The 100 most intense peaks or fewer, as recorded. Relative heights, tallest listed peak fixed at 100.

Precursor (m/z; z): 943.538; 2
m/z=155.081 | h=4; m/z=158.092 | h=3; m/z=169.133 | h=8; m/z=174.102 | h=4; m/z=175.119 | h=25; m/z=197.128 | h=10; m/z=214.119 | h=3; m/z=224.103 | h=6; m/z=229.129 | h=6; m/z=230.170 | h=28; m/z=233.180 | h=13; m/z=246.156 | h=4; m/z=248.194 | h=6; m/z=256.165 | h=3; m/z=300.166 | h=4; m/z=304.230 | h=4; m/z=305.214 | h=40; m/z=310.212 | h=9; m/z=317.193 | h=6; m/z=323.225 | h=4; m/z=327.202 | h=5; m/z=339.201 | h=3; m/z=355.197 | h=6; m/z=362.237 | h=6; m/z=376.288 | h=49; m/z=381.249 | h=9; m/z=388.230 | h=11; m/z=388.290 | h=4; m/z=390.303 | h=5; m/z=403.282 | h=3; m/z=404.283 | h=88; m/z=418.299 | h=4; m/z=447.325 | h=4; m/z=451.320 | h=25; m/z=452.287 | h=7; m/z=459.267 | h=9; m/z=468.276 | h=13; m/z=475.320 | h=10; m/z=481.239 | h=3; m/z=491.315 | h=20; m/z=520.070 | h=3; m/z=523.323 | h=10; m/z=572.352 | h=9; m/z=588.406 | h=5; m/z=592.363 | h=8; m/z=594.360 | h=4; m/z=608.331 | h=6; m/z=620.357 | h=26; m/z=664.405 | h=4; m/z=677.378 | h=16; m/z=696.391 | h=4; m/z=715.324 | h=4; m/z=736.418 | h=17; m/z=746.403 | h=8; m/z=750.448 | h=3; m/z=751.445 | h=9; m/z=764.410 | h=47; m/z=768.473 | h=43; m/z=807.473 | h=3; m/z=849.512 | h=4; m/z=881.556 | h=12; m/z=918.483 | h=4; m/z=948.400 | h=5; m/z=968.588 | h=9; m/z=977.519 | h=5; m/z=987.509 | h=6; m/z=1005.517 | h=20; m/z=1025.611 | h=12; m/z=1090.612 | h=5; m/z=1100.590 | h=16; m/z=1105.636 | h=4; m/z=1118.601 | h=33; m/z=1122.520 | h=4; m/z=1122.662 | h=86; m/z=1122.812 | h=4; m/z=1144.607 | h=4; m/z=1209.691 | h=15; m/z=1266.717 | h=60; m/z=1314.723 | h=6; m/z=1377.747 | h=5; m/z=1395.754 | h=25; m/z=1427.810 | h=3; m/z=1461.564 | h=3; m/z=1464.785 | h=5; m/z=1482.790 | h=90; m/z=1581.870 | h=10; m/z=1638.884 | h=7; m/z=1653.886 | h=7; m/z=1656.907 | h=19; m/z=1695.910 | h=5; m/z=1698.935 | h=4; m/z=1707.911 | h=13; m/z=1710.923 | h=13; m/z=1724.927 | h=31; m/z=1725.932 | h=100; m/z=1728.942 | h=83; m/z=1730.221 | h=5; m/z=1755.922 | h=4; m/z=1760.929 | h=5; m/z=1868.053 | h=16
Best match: (+304.21)-VSEGSPGSLPVLAAAAR
Est. probability: 0.99
Calculated mass: 1885.0594 Da
Protein's organism: Mus musculus
Stretches of unproven order: P10-V11
Annotated peaks: 155.081 int PG, 158.092 y1-NH3, 169.133 int PV-CO, 175.119 y1, 197.128 int PV, 214.119 int AAA, 229.129 y2-NH3, 246.156 y2, 256.165 int LAA, 300.166 y3-NH3, 305.214 cleaved tag, 310.212 int LPV, 317.193 y3, 327.202 int LAAA, 355.197 int PGSL, 376.288 a1, 381.249 int PVLA, 388.230 y4, 404.283 b1, 452.287 int PVLAA, 459.267 y5, 491.315 b2, 523.323 int PVLAAA, 572.352 y6, 592.363 a3, 620.357 b3, 677.378 b4, 736.418 a5, 746.403 b5-H2O, 751.445 y8-NH3, 764.410 b5, 768.473 y8, 881.556 y9, 918.483 b7, 968.588 y10, 977.519 a8, 987.509 b8-H2O, 1005.517 b8, 1025.611 y11, 1090.612 a9, 1100.590 b9-H2O, 1105.636 y12-NH3, 1118.601 b9, 1122.662 y12, 1209.691 y13, 1266.717 y14, 1314.723 b11, 1377.747 y15-H2O, 1395.754 y15, 1427.810 b12, 1464.785 y16-H2O, 1482.790 y16

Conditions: Species sampled: Mus musculus. The sample: strain: C57BL/6J; genotype: wild type; mixed in run: ages 6, 15, 24 and 30 months. Protease used: trypsin. Analysis was carried out on Orbitrap Fusion Lumos.